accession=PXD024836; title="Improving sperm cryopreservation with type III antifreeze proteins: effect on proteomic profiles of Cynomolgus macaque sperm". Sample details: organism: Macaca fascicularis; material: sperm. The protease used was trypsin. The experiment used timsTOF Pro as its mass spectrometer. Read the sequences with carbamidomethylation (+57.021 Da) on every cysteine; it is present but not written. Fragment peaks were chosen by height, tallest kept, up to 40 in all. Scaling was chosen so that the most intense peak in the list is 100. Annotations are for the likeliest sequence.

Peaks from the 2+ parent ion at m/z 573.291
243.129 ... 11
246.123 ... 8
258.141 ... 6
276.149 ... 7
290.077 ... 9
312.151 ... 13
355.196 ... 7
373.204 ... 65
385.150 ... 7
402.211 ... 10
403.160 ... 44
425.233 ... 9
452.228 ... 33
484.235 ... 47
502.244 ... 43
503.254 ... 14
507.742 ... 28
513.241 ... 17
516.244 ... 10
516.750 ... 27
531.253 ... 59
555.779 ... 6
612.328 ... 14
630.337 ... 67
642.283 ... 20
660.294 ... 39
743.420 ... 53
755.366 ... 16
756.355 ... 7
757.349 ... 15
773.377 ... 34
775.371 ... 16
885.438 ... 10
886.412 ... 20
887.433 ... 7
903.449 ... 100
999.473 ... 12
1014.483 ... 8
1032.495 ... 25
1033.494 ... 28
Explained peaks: 276.149 is y2 +EK; 373.204 is y3 +P; 502.244 is y4 +E; 630.337 is y5 +K; 743.420 is y6 +L; 903.449 is y7 +C; 452.228 is y7 2+; 1032.495 is y8 +E; 516.750 is y8 2+; 243.129 is b2 +LE; 403.160 is b3 +C; 516.244 is b4 +L; 773.377 is b6 +KE; 999.473 is b8 +PE; 258.141 is y2-H2O; 355.196 is y3-H2O; 484.235 is y4-H2O; 612.328 is y5-H2O; 885.438 is y7-H2O; 1014.483 is y8-H2O; 507.742 is y8-H2O 2+; 385.150 is b3-H2O; 755.366 is b6-H2O; 756.355 is b6-NH3; 290.077 is EC internal; 402.211 is CLK internal; 531.253 is ECLK internal; 1033.494 is y8 13C
Proposed sequence: LECLKEPEK
Reliability: 99%
Formula: C49H84N12O17S | Theoretical neutral mass: 1144.5798 Da | Matched intensity: 81% | Cleavages seen: 8 of 8 | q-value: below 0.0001 | Observed mass: 1144.567 Da | Order taken from the database: none